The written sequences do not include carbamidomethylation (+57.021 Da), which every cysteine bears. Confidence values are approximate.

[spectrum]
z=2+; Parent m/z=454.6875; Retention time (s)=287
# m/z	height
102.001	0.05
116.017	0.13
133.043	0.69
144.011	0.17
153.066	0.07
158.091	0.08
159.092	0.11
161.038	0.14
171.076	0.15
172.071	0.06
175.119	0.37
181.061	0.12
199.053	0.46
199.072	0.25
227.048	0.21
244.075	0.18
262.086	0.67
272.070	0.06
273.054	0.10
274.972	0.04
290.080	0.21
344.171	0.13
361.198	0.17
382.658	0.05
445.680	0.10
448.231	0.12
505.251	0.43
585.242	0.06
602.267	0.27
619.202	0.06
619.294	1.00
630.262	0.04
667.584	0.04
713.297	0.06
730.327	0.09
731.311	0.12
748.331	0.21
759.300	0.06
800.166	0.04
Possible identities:
1. CENGSWR 0.99
PTMs: only the fixed ones
Monoisotopic mass: 907.3607 Da
Precursor mass error: -0.2 ppm
Explained intensity: 66%
Backbone bonds with an ion: 6 of 6
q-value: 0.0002
Taxon: Salmo salar
Residues the ladder does not order: none
Ion assignments: a1 at 133.043, y1-NH3 at 158.091, imm W at 159.092, int(NG) at 172.071, y1 at 175.119, a2 at 262.086, b2-H2O at 272.070, b2 at 290.080, y2-NH3 at 344.171, y2 at 361.198, parent-H2O²⁺ at 445.680, y3 at 448.231, y4 at 505.251, y5-NH3 at 602.267, y5 at 619.294, y6-H2O at 730.327, y6-NH3 at 731.311, y6 at 748.331

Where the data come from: The sample under study is from Salmo salar. The sample: material: blood serum. Digestion enzyme: trypsin. The mass spectrometer used was Q Exactive, with HCD as the fragmentation method.